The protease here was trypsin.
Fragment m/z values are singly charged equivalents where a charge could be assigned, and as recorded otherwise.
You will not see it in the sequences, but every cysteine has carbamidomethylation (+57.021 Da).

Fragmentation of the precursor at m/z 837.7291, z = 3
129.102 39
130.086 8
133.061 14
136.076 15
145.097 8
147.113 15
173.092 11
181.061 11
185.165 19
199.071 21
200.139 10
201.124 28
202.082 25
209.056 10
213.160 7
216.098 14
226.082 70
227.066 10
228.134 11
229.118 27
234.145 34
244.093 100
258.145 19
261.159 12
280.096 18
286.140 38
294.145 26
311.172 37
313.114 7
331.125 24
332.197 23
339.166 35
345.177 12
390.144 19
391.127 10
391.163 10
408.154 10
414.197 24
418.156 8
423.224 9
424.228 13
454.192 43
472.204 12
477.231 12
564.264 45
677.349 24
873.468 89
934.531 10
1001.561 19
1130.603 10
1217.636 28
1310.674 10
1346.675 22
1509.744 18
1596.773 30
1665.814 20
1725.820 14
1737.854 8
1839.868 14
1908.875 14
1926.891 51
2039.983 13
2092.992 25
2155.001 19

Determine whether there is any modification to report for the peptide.
No.

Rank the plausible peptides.
ENIDISNESYESEKPVISNESK 99%

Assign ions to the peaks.
147.113 -> y1+ | 234.145 -> y2+ | 477.231 -> y4+ | 564.264 -> y5+ | 677.349 -> y6+ | 873.468 -> y8+ | 1001.561 -> y9+ | 1130.603 -> y10+ | 1217.636 -> y11+ | 1346.675 -> y12+ | 1509.744 -> y13+ | 1596.773 -> y14+ | 1725.820 -> y15+ | 1839.868 -> y16+ | 1926.891 -> y17+ | 2039.983 -> y18+ | 2155.001 -> y19+ | 244.093 -> b2+ | 472.204 -> b4+ | 129.102 -> y1-H2O+ | 130.086 -> y1-NH3+ | 345.177 -> y3-H2O+ | 173.092 -> y3-H2O++ | 1908.875 -> y17-H2O+ | 226.082 -> b2-H2O+ | 227.066 -> b2-NH3+ | 339.166 -> b3-H2O+ | 454.192 -> b4-H2O+ | 216.098 -> a2+ | 185.165 -> int. VI-CO | 200.139 -> int. NI-CO | 201.124 -> int. IS | 202.082 -> int. SN | 213.160 -> int. VI | 228.134 -> int. NI | 229.118 -> int. ID | 258.145 -> int. EK | 313.114 -> int. SNE-H2O | 331.125 -> int. SNE | 418.156 -> int. SNES | 136.076 -> imm. Y

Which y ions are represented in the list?
y1, y2, y4, y5, y6, y8, y9, y10, y11, y12, y13, y14, y15, y16, y17, y18 and y19.